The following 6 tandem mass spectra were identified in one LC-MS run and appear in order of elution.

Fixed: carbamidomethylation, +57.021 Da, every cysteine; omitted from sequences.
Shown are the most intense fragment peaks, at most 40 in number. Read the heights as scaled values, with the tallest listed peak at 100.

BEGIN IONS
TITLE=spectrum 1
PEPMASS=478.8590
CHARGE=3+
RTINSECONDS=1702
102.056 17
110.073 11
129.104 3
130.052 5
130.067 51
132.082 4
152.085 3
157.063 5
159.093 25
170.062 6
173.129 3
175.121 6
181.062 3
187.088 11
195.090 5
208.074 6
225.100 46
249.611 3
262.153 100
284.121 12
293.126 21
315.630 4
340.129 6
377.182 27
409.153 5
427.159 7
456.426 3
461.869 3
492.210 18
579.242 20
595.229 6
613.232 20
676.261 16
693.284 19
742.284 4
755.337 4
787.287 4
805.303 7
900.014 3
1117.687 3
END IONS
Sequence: SHN(deam)SWENSDDSR - secure, 99%
Formula: C56H79N19O26; Theoretical neutral mass: 1433.5444 Da; Precursor error: +7.5 ppm; Matched intensity: 69%; Stretches of unproven order: S1-H2
Ion assignments:
mz,ion
175.121,y1
262.153,y2
377.182,y3
492.210,y4
579.242,y5
693.284,y6
225.100,b2
340.129,b3
427.159,b4
613.232,b5
742.284,b6
676.261,y6-NH3
805.303,y7-NH3
409.153,b4-H2O
595.229,b5-H2O
102.056,immonium E
110.073,immonium H
159.093,immonium W

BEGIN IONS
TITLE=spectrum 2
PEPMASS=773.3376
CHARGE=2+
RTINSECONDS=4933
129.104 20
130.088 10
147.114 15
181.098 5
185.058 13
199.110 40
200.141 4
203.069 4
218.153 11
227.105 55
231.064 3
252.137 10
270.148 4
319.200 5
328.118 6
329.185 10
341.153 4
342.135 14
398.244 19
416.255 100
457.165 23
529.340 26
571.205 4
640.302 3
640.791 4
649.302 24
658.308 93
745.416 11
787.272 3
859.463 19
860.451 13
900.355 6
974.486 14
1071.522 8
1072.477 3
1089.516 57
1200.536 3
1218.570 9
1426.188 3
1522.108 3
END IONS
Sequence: DDPEN(deam)DNSELPTAK - probable, 85%; alternatively DDPENDN(deam)SELPTAK - outside chance, 15%
Formula: C62H96N16O30; Theoretical neutral mass: 1544.6478 Da; Precursor error: +8.3 ppm; Matched intensity: 91%; Stretches of unproven order: S8-E9
Ion assignments for the leading candidate:
mz,ion
147.114,y1
218.153,y2
319.200,y3
416.255,y4
529.340,y5
745.416,y7
859.463,y8
974.486,y9
1089.516,y10
1218.570,y11
658.308,y12 2+
231.064,b2
328.118,b3
457.165,b4
129.104,y1-H2O
130.088,y1-NH3
200.141,y2-H2O
398.244,y4-H2O
1071.522,y10-H2O
1072.477,y10-NH3
1200.536,y11-H2O
649.302,y12-H2O 2+
203.069,a2
181.098,internal-PT-H2O
199.110,internal-PT
227.105,internal-PE
252.137,internal-PTA-H2O
270.148,internal-PTA
342.135,internal-DPE
571.205,internal-PEN(deam)DN

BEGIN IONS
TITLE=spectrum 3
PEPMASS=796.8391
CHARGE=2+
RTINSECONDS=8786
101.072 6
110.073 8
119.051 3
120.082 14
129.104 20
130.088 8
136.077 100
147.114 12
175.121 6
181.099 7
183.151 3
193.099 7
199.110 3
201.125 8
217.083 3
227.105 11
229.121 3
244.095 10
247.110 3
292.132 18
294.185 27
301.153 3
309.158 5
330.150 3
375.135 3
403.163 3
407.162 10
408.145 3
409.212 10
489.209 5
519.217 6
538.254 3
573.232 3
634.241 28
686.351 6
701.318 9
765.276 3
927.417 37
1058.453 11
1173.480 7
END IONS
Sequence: AGYQDMPEYEN(deam)FK - secure, 99%
Formula: C71H97N15O25S; Theoretical neutral mass: 1591.6501 Da; Precursor error: +8.5 ppm; Matched intensity: 81%; Stretches of unproven order: A1-Y3, P7-E8
Ion assignments:
mz,ion
147.114,y1
294.185,y2
409.212,y3
538.254,y4
701.318,y5
927.417,y7
1058.453,y8
1173.480,y9
292.132,b3
129.104,y1-H2O
130.088,y1-NH3
403.163,b4-NH3
101.072,a2
199.110,internal-PE-CO
227.105,internal-PE
244.095,internal-QD
375.135,internal-QDM
407.162,internal-YQD
408.145,internal-YEN(deam)
634.241,internal-PEYEN(deam)
120.082,immonium F
136.077,immonium Y

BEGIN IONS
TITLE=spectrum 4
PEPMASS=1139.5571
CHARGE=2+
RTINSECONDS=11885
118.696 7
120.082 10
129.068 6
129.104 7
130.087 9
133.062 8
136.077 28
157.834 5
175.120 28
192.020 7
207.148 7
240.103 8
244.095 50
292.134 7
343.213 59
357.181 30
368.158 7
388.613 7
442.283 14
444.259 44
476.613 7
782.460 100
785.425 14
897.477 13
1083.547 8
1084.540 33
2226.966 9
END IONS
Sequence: DQLYQQQYQWDPQLTPAR - probable, 90%
Formula: C102H148N28O32; Theoretical neutral mass: 2277.0814 Da; Precursor error: +8.0 ppm; Matched intensity: 68%; Stretches of unproven order: D1-Q2, Y4-W10, P12-L14, P16-A17
Ion assignments:
mz,ion
175.120,y1
343.213,y3
444.259,y4
782.460,y7
897.477,y8
244.095,b2
357.181,b3
292.134,internal-YQ
136.077,immonium Y

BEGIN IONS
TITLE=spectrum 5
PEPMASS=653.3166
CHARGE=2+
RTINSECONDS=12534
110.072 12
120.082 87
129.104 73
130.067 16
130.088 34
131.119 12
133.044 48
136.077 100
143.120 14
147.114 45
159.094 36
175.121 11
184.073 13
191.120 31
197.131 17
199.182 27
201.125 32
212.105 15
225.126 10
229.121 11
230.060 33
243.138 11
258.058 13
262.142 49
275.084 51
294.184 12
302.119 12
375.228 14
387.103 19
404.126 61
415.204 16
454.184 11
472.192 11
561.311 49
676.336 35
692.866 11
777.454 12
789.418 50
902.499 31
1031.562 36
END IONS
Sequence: CNEIIN(deam)WLDK - secure, 99%
Formula: C57H88N14O19S; Theoretical neutral mass: 1304.6071 Da; Precursor error: +8.8 ppm; Matched intensity: 62%; Stretches of unproven order: C1-N2
Ion assignments:
mz,ion
147.114,y1
262.142,y2
375.228,y3
561.311,y4
676.336,y5
789.418,y6
902.499,y7
1031.562,y8
275.084,b2
404.126,b3
129.104,y1-H2O
130.088,y1-NH3
258.058,b2-NH3
387.103,b3-NH3
133.044,a1
201.125,internal-IN(deam)-CO
225.126,internal-EI-H2O
229.121,internal-IN(deam)
243.138,internal-EI
302.119,internal-N(deam)W
415.204,internal-IN(deam)W
159.094,immonium W

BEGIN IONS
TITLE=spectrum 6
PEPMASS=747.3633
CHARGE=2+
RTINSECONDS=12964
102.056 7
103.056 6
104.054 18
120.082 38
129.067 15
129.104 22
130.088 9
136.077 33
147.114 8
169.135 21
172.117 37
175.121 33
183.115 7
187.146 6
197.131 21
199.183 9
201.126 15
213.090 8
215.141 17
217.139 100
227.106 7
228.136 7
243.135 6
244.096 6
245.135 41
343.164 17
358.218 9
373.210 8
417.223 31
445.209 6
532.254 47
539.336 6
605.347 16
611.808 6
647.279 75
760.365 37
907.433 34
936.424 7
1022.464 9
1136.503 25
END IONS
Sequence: MLLNDFLN(deam)DQNR - secure, 99%
Formula: C63H100N18O22S; Theoretical neutral mass: 1492.6980 Da; Precursor error: +9.4 ppm; Matched intensity: 64%; Stretches of unproven order: M1-L2, Q10-N11
Ion assignments:
mz,ion
175.121,y1
417.223,y3
532.254,y4
647.279,y5
760.365,y6
907.433,y7
1022.464,y8
1136.503,y9
245.135,b2
358.218,b3
445.209,y7-H2O 2+
217.139,a2
228.136,internal-LN
244.096,internal-DQ
343.164,internal-LND
104.054,immonium M
120.082,immonium F

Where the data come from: Origin (species): Homo sapiens. Cleaved with trypsin. Fragmented by HCD.